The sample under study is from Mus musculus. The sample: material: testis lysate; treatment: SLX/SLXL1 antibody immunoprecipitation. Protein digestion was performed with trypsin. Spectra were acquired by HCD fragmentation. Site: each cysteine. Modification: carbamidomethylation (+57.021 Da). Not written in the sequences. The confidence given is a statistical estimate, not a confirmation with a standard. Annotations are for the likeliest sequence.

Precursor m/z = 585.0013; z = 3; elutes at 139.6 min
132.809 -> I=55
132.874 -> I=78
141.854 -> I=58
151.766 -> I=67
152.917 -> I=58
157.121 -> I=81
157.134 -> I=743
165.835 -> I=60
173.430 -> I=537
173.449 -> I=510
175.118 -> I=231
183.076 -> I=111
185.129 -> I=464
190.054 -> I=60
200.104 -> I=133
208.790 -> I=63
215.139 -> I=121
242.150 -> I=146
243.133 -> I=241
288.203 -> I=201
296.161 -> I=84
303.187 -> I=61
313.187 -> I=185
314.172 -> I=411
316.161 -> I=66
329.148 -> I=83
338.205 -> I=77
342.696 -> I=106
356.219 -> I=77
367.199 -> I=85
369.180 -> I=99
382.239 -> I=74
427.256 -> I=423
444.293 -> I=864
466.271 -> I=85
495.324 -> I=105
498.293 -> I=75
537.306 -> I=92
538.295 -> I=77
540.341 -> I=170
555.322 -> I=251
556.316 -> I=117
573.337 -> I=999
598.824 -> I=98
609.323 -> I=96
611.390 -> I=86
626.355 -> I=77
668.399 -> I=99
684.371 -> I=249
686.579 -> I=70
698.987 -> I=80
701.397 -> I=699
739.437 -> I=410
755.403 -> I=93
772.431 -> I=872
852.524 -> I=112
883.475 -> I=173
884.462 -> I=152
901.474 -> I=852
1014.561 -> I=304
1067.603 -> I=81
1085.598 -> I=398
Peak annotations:
y1	175.12
y2	288.20
y4	444.29
y5	573.34
y6	701.40
y7	772.43
y8	901.47
y9	1014.56
y10	1085.60
b2	185.13
b3	314.17
b4	427.26
b5	540.34
b6	668.40
b7	739.44
b8	852.52
y5-H2O	555.32
y6-NH3	684.37
y7-NH3	755.40
y11-NH3^2+	598.82
b3-H2O	296.16
a2	157.13
int QA	200.10
int LE-CO	215.14
int LQ	242.15
int LE	243.13
int LQA	313.19
int EAQ	329.15
int LEL-H2O	338.21
int LEL	356.22
Call: ALELLQALEAQEGVLR [very high]
Elemental formula: C77H133N21O25
Theoretical neutral mass: 1751.9781 Da
Error: +2.2 ppm
Bond coverage: 13 of 15
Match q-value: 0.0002
Neutral mass: 1751.982 Da
Residues whose order the peaks leave open: A1-L2, G13-V14